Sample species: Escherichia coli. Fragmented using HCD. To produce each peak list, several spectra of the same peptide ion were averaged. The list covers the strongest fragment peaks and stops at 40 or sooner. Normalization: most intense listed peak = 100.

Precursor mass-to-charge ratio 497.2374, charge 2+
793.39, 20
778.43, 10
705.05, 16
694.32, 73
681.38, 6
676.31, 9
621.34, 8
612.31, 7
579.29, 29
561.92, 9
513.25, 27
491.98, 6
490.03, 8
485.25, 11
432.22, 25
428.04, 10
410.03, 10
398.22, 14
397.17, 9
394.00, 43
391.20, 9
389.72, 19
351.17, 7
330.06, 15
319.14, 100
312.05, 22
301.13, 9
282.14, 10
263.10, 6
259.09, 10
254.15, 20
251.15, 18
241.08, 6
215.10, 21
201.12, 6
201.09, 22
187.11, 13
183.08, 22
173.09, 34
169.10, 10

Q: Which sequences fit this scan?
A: EAVDFLHY, secure

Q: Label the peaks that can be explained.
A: y2+ 319.14, y3+ 432.22, y4+ 579.29, y5+ 694.32, y6+ 793.39, b2+ 201.09, y2-H2O+ 301.13, y5-H2O+ 676.31, b2-H2O+ 183.08, b3-H2O+ 282.14, a2+ 173.09, VD-CO internal 187.11, VD internal 215.10, LH internal 251.15, DF internal 263.10, FLH internal 398.22, DFLH internal 513.25

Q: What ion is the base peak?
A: The identity of the m/z 319.14 peak is y2+: the last 2 residues (HY), charge 1+.

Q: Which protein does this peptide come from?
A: Bifunctional protein PutA (putA, P09546), residues 745 to 752.